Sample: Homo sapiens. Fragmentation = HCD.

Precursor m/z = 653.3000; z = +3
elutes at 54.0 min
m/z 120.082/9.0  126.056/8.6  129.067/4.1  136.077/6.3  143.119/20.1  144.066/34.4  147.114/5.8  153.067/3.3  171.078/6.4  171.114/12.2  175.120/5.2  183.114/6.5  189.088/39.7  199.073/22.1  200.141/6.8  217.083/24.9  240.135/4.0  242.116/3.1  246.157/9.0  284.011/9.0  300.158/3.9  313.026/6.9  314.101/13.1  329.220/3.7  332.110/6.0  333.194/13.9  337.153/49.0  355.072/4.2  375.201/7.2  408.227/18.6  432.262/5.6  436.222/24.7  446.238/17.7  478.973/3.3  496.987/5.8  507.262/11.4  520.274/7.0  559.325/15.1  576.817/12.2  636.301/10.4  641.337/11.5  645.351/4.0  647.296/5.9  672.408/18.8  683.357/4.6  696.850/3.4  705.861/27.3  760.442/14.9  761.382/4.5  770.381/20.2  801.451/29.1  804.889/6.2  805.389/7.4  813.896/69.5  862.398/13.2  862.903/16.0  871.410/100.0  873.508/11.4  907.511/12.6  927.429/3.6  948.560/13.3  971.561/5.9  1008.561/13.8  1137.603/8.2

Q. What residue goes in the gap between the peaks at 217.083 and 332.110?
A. Difference 115.027, in line with aspartate (D) (residue mass 115.027).

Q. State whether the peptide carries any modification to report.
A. No, nothing to report.

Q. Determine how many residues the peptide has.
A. Peptide length = 16 residues.

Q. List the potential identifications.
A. DTDSEEEIREAFRVFD
Confidence: 99%

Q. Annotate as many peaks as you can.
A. 120.08 Imm-F; 189.09 a2; 199.07 b2-H2O; 217.08 b2; 314.10 b3-H2O; 332.11 b3; 520.27 y8^2; 576.82 y9^2; 641.34 y10^2; 647.30 parent-H2O^3; 683.36 y5; 696.85 y11-H2O^2; 705.86 y11^2; 761.38 y12-H2O^2; 770.38 y12^2; 804.89 y13-H2O^2; 805.39 y13-NH3^2; 813.90 y13^2; 862.40 y14-H2O^2; 862.90 y14-NH3^2; 871.41 y14^2

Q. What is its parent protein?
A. Calmodulin-1 (CALM1, P0DP23), residues 79 to 94 (other genes whose proteins hold it: 2).